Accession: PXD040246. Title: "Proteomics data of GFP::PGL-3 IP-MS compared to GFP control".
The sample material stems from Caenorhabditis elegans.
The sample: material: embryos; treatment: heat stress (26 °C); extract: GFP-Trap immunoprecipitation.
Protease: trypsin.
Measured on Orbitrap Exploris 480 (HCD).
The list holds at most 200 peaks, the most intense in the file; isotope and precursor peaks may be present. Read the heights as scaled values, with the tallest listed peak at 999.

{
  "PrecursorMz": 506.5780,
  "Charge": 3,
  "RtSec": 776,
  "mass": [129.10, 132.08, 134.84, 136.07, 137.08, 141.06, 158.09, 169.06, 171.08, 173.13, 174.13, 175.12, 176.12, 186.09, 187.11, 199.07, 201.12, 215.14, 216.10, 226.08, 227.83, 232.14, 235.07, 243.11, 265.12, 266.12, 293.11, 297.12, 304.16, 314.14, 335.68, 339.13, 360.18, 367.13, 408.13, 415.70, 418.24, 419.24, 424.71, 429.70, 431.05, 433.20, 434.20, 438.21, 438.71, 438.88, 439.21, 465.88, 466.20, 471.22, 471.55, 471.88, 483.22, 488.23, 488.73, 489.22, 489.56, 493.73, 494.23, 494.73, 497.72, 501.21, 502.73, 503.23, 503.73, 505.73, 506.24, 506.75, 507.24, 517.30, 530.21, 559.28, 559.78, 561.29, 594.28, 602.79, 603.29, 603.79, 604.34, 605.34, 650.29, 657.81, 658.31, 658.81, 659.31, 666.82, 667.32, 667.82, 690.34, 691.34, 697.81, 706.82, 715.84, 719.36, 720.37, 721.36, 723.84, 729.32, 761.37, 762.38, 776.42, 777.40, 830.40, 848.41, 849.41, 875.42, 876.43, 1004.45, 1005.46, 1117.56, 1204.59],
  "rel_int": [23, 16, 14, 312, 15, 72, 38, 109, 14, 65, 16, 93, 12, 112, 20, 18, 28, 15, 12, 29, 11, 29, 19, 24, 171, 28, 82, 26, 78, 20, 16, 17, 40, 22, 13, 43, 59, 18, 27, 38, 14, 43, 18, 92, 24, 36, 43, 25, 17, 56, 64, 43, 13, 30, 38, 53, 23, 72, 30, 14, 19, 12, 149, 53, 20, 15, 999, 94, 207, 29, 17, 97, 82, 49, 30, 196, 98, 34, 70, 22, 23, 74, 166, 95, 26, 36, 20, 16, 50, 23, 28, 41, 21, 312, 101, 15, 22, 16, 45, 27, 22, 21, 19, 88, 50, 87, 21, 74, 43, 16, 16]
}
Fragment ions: 175.12 = y1+ +R; 304.16 = y2+ +E; 433.20 = y3+ +E; 561.29 = y4+ +K; 690.34 = y5+ +E; 761.37 = y6+ +A; 875.42 = y7+ +N; 438.21 = y7++; 1004.45 = y8+ +E; 502.73 = y8++; 559.28 = y9++ +L; 1204.59 = y10+ +S; 602.79 = y10++; 666.82 = y11++ +Q; 723.84 = y12++ +N; 186.09 = b2+ +AN; 314.14 = b3+ +Q; 429.70 = y7-NH3++; 493.73 = y8-H2O++; 594.28 = y10-NH3++; 657.81 = y11-H2O++; 658.31 = y11-NH3++; 169.06 = b2-NH3+; 297.12 = b3-NH3+; 158.09 = a2+; 173.13 = internal SL-CO; 201.12 = internal SL; 216.10 = internal QS; 243.11 = internal NQ; 174.13 = internal SL-CO iso1; 176.12 = y1+ iso1; 434.20 = y3+ iso1; 438.71 = y7++ iso1; 494.23 = y8-H2O++ iso1; 494.73 = y8-H2O++ iso2; 503.23 = y8++ iso1; 503.73 = y8++ iso2; 559.78 = y9++ iso1; 603.29 = y10++ iso1; 603.79 = y10++ iso2; 658.81 = y11-NH3++ iso1; 659.31 = y11-NH3++ iso2; 667.32 = y11++ iso1; 667.82 = y11++ iso2; 691.34 = y5+ iso1; 762.38 = y6+ iso1; 876.43 = y7+ iso1; 1005.46 = y8+ iso1
Matches:
#1 ANQSLENAEKEER (very high)
Modified residues: none; Elemental formula: C60H100N20O26; Error: +0.3 ppm; Intensity explained: 40%; Organism: Caenorhabditis elegans; Measured neutral mass: 1516.712 Da; Stretches of unproven order: none